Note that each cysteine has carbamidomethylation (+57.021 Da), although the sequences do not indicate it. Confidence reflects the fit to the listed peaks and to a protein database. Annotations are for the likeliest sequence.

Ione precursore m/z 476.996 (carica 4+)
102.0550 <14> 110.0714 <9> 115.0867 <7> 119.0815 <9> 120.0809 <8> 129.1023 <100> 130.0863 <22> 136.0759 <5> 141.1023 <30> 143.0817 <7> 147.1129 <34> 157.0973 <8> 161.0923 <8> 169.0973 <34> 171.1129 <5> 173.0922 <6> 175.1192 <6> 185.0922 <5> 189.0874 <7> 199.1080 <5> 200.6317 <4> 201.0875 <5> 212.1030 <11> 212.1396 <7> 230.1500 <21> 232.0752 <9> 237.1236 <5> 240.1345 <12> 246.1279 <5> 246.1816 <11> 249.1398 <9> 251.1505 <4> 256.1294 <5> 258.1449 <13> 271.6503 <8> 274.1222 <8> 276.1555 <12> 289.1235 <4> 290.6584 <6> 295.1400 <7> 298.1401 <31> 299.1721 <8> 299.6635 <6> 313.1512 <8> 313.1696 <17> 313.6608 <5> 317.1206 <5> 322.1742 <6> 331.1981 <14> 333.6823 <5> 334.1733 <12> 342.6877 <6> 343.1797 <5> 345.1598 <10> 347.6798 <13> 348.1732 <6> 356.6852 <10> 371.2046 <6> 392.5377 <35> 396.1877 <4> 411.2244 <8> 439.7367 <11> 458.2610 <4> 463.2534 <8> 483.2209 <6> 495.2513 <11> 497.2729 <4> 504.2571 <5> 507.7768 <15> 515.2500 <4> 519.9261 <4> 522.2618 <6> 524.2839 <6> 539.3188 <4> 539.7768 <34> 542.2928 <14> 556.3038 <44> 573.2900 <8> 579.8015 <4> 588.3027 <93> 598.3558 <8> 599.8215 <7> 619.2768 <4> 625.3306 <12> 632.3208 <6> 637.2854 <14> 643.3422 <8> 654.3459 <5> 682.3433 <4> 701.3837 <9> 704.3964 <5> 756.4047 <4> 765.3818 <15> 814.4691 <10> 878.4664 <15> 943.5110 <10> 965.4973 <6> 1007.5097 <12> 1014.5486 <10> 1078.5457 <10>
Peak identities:
m/z 102.0550: imm. E
m/z 129.1023: y1-H2O+
m/z 130.0863: y1-NH3+
m/z 141.1023: internal PA-CO
m/z 147.1129: y1+
m/z 157.0973: b3-H2O++
m/z 161.0923: internal TS-CO
m/z 169.0973: internal PA
m/z 171.1129: internal TP-CO
m/z 173.0922: internal AE-CO
m/z 185.0922: internal SP
m/z 189.0874: internal TS
m/z 199.1080: internal TP
m/z 201.0875: internal AE
m/z 212.1030: internal PN
m/z 212.1396: b2-H2O+
m/z 230.1500: b2+
m/z 256.1294: internal SPA
m/z 258.1449: y2-H2O+
m/z 271.6503: b5++
m/z 276.1555: y2+
m/z 295.1400: internal TPN-H2O
m/z 298.1401: internal PAE
m/z 313.1512: internal TPN
m/z 313.1696: b6-H2O++
m/z 313.6608: b6-NH3++
m/z 322.1742: b6++
m/z 331.1981: b3+
m/z 356.6852: b7-H2O++
m/z 392.5377: y10+++
m/z 411.2244: b4-NH3+
m/z 439.7367: y7++
m/z 458.2610: y4-CH4SO+
m/z 495.2513: y8-H2O++
m/z 504.2571: y8++
m/z 507.7768: y9-CH4SO++
m/z 522.2618: y4+
m/z 524.2839: b5-H2O+
m/z 539.3188: internal PAELK
m/z 539.7768: y9++
m/z 542.2928: b5+
m/z 556.3038: y10-CH4SO++
m/z 573.2900: y5-CH4SO+
m/z 588.3027: y10++
m/z 619.2768: y5-H2O+
m/z 625.3306: b6-H2O+
m/z 637.2854: y5+
m/z 643.3422: b6+
m/z 654.3459: internal PAELKD
m/z 682.3433: y12++
m/z 701.3837: y6-CH4SO+
m/z 765.3818: y6+
m/z 814.4691: y7-CH4SO+
m/z 878.4664: y7+
m/z 943.5110: y8-CH4SO+
m/z 1007.5097: y8+
m/z 1014.5486: y9-CH4SO+
m/z 1078.5457: y9+
ID: TKTPNTSPAELKDM[+15.9949]VEK (99%)
Mods: oxidation on M14; Elemental formula: C80H137N21O30S; Calculated monoisotopic mass: 1903.9561 Da; Bonds covered: 13 of 16; Source protein: Vitamin D-binding protein (Gc, P21614); Organism: Mus musculus; Neutral mass: 1903.955 Da

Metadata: Sample organism: Mus musculus. Sample details: material: blood plasma. Protease: trypsin. Tandem mass spectra were obtained by HCD.